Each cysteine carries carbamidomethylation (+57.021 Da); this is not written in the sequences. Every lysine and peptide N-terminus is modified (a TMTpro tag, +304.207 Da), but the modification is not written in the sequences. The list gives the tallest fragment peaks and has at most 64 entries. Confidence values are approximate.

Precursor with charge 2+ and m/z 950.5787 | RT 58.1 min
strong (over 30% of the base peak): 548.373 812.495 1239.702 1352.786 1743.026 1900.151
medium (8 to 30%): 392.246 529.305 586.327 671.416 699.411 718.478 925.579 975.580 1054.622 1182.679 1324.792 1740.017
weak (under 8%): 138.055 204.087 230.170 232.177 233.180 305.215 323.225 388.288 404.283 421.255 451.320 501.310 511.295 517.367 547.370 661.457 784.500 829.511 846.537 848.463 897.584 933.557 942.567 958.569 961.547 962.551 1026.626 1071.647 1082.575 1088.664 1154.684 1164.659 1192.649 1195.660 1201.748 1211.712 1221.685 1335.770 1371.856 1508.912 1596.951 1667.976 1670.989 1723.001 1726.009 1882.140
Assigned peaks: 451.320 = y1 +K | 548.373 = y2 +P | 661.457 = y3 +I | 718.478 = y4 +G | 846.537 = y5 +Q | 975.580 = y6 +E | 1088.664 = y7 +I | 1201.748 = y8 +L | 1371.856 = y10 +GL | 1508.912 = y11 +H | 392.246 = b1 +S | 529.305 = b2 +H | 586.327 = b3 +G | 699.411 = b4 +L | 812.495 = b5 +L | 925.579 = b6 +I | 1054.622 = b7 +E | 1182.679 = b8 +Q | 1239.702 = b9 +G | 1352.786 = b10 +I | 829.511 = y5-NH3 | 511.295 = b2-H2O | 1164.659 = b8-H2O | 1221.685 = b9-H2O | 1335.770 = b10-NH3 | 501.310 = a2 | 671.416 = a4 | 784.500 = a5 | 897.584 = a6 | 1026.626 = a7 | 1154.684 = a8 | 1211.712 = a9 | 1324.792 = a10 | 1900.151 = p | 421.255 = HGLL internal | 305.215 = intact tag
Possible peptides:
1) SHGLLIEQGIPK (very strong, 99%)
Modified residues: only the fixed ones | Molecular formula: C74[13C]14H148N18[15N]4O23 | Mass error: -0.5 ppm | Backbone bonds with an ion: 11 of 11 | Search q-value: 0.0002 | From protein: 5'-nucleotidase (Nt5c3a, A6K120) | Protein positions: 151-162 | Species: Rattus norvegicus

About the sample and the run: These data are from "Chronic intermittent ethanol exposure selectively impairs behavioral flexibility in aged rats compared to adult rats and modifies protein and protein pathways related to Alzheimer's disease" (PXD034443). The sample material stems from Rattus norvegicus. Sample details: material: hippocampus; time: aged (70 weeks old at start); tmt mix: ethanol gavage and water gavage rats; fraction: 8. The peptides result from digestion with trypsin. Acquired on Q Exactive HF.